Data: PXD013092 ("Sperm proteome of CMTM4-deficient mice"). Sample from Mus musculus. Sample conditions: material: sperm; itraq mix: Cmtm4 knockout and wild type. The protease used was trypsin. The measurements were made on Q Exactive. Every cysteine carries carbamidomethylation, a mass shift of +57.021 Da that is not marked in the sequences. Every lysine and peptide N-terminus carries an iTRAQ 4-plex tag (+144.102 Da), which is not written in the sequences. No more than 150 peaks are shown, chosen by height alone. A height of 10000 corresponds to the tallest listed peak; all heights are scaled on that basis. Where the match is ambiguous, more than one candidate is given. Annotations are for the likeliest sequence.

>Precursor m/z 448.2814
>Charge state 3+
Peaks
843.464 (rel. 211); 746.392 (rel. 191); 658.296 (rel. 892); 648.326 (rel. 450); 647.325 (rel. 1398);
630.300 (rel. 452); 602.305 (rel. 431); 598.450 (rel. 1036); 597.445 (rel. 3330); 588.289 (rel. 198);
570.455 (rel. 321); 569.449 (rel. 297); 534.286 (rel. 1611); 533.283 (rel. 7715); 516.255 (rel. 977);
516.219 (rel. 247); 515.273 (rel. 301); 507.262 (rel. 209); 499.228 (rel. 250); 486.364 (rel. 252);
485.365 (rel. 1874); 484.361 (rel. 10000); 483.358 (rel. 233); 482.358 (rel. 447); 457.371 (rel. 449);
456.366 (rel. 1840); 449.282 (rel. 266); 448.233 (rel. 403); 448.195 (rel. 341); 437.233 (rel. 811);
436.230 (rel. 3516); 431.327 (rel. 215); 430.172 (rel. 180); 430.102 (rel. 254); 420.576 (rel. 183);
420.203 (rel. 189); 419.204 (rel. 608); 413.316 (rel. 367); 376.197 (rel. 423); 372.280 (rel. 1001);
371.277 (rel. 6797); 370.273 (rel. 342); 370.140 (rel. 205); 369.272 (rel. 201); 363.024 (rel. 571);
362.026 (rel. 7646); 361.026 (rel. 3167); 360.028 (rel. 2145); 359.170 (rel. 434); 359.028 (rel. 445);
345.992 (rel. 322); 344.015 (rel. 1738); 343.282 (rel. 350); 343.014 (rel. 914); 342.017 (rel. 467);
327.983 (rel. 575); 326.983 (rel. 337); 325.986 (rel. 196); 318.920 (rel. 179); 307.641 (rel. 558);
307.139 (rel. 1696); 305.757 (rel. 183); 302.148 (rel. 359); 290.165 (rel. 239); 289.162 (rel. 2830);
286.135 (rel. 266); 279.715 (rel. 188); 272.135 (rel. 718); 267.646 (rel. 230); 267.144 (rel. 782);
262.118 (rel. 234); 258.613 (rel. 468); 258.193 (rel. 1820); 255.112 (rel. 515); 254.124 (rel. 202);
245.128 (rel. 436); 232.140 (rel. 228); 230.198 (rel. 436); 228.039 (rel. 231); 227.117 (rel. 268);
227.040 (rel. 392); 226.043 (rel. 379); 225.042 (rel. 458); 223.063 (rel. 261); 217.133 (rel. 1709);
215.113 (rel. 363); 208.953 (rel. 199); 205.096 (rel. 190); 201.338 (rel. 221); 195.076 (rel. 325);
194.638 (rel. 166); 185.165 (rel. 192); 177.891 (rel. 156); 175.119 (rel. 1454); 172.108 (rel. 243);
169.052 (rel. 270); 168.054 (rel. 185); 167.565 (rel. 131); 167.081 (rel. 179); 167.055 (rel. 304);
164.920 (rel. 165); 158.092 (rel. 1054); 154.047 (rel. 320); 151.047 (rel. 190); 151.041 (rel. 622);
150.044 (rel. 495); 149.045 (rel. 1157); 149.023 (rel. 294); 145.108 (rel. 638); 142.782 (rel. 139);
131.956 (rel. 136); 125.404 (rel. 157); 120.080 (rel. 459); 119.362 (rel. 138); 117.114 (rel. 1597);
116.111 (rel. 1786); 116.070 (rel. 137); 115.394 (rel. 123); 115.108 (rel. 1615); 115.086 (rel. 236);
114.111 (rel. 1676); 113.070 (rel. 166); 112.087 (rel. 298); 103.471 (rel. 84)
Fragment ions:
- 175.119: y(1)
- 232.140: y(2)
- 289.162: y(3)
- 436.230: y(4)
- 533.283: y(5)
- 267.144: y(5) 2+
- 647.325: y(6)
- 746.392: y(7)
- 258.193: b(1)
- 371.277: b(2)
- 484.361: b(3)
- 597.445: b(4)
- 158.092: y(1)-NH3
- 215.113: y(2)-NH3
- 272.135: y(3)-NH3
- 419.204: y(4)-NH3
- 516.255: y(5)-NH3
- 630.300: y(6)-NH3
- 230.198: a(1)
- 343.282: a(2)
- 456.366: a(3)
- 569.449: a(4)
- 205.096: int. FG
- 217.133: int. PF-CO
- 245.128: int. PF
- 262.118: int. FGG
- 302.148: int. PFG
- 359.170: int. NPF
- 112.087: imm R-NH3
- 120.080: imm F
- 145.108: intact tag
- 114.111: reporter
- 115.108: reporter
- 116.111: reporter
- 117.114: reporter
- 267.646: y(5) 2+ iso1
- 290.165: y(3) iso1
- 372.280: b(2) iso1
- 437.233: y(4) iso1
- 457.371: a(3) iso1
- 485.365: b(3) iso1
- 486.364: b(3) iso2
- 534.286: y(5) iso1
- 598.450: b(4) iso1
- 648.326: y(6) iso1
Suggested sequence: LLILVNPFGGR
Reliability: confident, 99%
Modifications: only the fixed ones; Monoisotopic mass: 1341.8254 Da; Error: -2.3 ppm; Explained intensity: 63%; Bonds covered: 10 of 10; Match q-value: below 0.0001; Source protein: Sphingosine kinase 2 (Sphk2, Q9JIA7); Position in protein: 148-158; Species: Mus musculus; Observed mass: 1341.822 Da